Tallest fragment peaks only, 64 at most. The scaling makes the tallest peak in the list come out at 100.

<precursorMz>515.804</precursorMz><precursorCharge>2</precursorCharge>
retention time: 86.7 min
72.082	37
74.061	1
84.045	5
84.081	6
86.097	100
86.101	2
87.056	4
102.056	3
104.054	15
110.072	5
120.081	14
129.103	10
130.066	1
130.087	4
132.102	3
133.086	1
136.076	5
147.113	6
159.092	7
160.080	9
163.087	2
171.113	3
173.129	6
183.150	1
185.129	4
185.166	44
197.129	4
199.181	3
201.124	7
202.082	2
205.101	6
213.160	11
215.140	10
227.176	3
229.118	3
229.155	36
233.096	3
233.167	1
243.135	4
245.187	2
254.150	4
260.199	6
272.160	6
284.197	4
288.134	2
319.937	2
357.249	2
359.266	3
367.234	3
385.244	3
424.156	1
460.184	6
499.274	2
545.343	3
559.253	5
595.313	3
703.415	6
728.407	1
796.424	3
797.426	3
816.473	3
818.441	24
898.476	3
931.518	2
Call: VIDSAWVIK
Conf.: confident
Other candidates: none
Matched intensity: 58%
Source protein: Purple acid phosphatase (NEMVEDRAFT_v1g185711, A7S4Y2)
Location: 378-386
Taxon: Nematostella vectensis
Order not fixed by the main ion series: S4-A5
Assignments:
86.097: Imm-L/I
185.166: a2
72.082: Imm-V
818.441: y7
213.160: b2
129.103: y1-H2O
201.124: int ID-CO
159.092: Imm-W
460.184: int DSAW
147.113: y1
260.199: y2
703.415: y6
84.081: Imm-K-NH3
130.087: y1-NH3
359.266: y3
229.118: int ID
545.343: y4
931.518: y8

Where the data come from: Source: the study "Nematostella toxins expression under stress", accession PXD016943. Sample from Nematostella vectensis. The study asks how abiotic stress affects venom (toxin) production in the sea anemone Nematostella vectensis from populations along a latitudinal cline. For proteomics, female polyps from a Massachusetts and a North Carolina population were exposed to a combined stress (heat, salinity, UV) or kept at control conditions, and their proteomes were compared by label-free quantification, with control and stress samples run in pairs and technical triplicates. Recorded for this sample: material: whole polyps (3 females pooled); strain: North Carolina population; treatment: control (20 °C, normal conditions). Peptides were generated by digestion with trypsin. Fragmentation: HCD; instrument: Q Exactive.